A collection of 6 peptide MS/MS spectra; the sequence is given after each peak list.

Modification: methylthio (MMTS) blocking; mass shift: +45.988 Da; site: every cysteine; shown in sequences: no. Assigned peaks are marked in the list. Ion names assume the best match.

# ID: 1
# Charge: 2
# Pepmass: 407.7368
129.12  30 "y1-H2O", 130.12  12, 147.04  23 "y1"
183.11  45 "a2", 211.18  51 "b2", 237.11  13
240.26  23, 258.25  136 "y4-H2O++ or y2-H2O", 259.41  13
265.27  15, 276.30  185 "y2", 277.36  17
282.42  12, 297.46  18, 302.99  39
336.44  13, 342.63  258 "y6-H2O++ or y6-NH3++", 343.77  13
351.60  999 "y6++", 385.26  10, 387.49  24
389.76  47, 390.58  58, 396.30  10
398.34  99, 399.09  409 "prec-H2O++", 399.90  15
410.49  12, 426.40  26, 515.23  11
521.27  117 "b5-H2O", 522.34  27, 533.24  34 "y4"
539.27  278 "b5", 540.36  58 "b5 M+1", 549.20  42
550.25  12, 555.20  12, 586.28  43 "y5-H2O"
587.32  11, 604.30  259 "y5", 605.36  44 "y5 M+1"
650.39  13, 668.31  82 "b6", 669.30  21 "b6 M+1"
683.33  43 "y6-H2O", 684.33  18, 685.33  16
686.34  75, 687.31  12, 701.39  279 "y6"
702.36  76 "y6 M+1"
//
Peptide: LPAKEEK (prob. 0.99)
Mods: none | Calculated monoisotopic mass: 813.4596 Da | Precursor error: -0.7 ppm | Share of listed intensity explained: 82% | Order not shown by the fragments: K4-E5

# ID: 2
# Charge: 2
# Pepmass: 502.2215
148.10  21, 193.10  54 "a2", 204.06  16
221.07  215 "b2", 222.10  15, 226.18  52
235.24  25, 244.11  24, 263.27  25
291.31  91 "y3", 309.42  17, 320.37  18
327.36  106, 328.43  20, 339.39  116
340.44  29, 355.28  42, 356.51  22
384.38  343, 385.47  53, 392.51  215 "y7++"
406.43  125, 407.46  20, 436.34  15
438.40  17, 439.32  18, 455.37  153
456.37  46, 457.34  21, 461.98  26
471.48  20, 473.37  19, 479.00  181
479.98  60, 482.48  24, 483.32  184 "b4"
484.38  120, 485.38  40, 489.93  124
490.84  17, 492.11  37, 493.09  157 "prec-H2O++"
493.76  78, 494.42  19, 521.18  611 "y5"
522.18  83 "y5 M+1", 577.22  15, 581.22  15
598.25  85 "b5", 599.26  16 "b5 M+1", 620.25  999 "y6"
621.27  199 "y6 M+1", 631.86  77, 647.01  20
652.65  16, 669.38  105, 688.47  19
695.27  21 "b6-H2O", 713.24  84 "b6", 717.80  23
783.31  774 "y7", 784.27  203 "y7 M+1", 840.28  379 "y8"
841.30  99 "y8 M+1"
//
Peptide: YGYVDDSGK (prob. 0.99)
Mods: none | Calculated monoisotopic mass: 1002.4294 Da | Precursor error: -1.0 ppm | Share of listed intensity explained: 65% | Order not shown by the fragments: S7-K9

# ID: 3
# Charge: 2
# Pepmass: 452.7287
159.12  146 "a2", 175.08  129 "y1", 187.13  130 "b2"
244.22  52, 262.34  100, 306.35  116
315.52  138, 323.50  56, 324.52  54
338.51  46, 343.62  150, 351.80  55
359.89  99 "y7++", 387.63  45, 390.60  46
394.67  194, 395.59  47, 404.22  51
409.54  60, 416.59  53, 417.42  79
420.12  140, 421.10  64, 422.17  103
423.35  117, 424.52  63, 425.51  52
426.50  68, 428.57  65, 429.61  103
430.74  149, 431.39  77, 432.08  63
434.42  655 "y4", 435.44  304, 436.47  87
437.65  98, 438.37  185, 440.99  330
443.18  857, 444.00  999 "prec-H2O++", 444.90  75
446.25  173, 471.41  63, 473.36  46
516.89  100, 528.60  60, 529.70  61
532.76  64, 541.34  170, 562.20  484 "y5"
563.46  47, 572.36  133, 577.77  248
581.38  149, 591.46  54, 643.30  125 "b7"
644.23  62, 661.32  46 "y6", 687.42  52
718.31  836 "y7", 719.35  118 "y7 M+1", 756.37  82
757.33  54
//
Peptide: SVGVQGDSR (prob. 0.99)
Mods: none | Calculated monoisotopic mass: 903.4410 Da | Precursor error: +2.0 ppm | Share of listed intensity explained: 39% | Order not shown by the fragments: S1-V2, G6-D7

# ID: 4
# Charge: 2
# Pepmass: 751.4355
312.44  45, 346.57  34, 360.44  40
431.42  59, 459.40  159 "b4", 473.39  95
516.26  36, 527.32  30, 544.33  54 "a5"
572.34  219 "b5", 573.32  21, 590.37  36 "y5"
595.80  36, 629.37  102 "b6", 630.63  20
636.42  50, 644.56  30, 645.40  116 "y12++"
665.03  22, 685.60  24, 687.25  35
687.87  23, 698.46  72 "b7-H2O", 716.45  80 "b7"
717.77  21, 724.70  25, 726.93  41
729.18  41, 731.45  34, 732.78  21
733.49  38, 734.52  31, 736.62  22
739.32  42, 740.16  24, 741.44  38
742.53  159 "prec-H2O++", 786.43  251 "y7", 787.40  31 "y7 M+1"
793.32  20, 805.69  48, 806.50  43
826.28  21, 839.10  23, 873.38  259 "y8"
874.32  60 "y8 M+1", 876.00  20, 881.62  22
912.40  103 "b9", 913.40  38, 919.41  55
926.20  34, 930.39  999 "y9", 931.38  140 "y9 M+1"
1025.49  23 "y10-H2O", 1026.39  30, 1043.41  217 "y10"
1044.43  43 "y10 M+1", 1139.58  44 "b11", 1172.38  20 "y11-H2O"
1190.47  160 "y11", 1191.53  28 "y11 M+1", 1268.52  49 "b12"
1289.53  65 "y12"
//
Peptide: IVVFIGSPVNLESK (prob. 0.99)
Mods: none | Calculated monoisotopic mass: 1500.8552 Da | Precursor error: +0.8 ppm | Share of listed intensity explained: 72% | Order not shown by the fragments: I1-V2, P8-V9, N10-L11, S13-K14

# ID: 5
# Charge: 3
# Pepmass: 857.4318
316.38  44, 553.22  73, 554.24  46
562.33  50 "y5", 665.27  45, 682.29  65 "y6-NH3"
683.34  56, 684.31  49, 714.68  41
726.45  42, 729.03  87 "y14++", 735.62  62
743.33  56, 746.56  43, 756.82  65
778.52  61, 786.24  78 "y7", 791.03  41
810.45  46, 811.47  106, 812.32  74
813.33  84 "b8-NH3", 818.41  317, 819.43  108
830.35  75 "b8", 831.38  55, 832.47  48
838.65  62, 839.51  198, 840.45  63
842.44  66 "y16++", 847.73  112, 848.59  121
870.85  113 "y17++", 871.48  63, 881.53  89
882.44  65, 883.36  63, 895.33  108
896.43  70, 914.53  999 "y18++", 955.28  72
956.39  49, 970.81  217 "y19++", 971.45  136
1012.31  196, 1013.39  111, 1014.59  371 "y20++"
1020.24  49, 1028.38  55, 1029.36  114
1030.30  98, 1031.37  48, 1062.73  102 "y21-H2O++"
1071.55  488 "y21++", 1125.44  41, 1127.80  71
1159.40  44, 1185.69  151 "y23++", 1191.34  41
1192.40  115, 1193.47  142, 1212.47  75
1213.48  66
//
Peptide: AEDINSISGQVSVQGSLVSHPFNGK (prob. 0.99)
Mods: none | Calculated monoisotopic mass: 2569.2772 Da | Precursor error: -1.4 ppm | Share of listed intensity explained: 42% | Order not shown by the fragments: A1-E2, D3-I4, Q10-V11, S12-V18, S19-H20, P21-K25

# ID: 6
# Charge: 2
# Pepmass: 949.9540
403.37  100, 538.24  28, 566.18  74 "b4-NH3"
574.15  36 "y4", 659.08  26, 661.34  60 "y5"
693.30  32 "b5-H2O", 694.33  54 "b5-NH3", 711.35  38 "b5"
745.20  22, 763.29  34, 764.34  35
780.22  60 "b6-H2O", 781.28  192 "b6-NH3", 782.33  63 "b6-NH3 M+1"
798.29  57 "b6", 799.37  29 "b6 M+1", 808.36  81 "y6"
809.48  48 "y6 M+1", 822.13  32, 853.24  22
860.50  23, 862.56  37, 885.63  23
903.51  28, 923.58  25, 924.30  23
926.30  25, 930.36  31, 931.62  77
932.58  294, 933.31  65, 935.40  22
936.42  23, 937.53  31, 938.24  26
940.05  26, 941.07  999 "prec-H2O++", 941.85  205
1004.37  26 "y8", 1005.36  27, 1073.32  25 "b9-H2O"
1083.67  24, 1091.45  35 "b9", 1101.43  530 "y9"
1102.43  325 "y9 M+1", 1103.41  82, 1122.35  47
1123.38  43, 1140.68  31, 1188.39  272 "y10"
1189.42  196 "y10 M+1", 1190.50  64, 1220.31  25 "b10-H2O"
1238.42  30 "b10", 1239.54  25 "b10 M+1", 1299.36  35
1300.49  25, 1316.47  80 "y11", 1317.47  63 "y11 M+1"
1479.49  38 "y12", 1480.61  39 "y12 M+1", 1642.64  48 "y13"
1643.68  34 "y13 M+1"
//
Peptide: QQYYQSPPVFSYTYK (prob. 0.99)
Mods: none | Calculated monoisotopic mass: 1897.8887 Da | Precursor error: +2.5 ppm | Share of listed intensity explained: 68% | Order not shown by the fragments: P8-V9, Y12-K15

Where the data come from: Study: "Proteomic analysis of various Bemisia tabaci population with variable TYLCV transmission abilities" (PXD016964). The sample derives from Bemisia tabaci. The sample: material: whole adult insects; medium: cotton seedlings. The proteins underwent trypsin digestion. The peptides were measured on LTQ Orbitrap Velos. Fragment masses are of low resolution, good to about 0.5 m/z.